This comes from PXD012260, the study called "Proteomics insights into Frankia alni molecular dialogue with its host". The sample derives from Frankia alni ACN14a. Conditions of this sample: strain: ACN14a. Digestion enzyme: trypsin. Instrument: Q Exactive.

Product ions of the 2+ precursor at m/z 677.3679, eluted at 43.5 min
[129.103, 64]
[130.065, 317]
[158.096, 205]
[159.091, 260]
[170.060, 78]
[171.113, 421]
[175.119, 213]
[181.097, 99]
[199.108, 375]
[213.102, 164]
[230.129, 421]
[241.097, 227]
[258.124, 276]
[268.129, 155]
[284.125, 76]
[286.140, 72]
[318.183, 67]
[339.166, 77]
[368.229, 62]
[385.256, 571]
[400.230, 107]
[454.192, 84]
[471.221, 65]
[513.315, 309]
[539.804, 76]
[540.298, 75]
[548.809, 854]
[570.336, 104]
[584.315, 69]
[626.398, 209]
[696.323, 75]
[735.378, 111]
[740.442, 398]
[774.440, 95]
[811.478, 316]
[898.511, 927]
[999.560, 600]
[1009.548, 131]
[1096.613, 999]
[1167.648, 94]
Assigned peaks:
  159.091 W immonium
  171.113 int. PT-28
  175.119 y1
  181.097 int. PT-18
  199.108 int. PT
  230.129 a2
  258.124 b2
  268.129 int. PTS-18
  286.140 int. PTS
  368.229 y3-17
  385.256 y3
  471.221 int. PTSAN
  513.315 y4
  539.804 y10-18(2+)
  540.298 y10-17(2+)
  548.809 y10(2+)
  626.398 y5
  740.442 y6
  811.478 y7
  898.511 y8
  999.560 y9
  1096.613 y10
  1167.648 y11
Candidate sequences:
* WAPTSANLQPLR: 99%
Modifications: none
Calculated monoisotopic mass: 1352.7201 Da
Bond coverage: 10 of 11
Protein's organism: Frankia alni
Observed mass: 1352.721 Da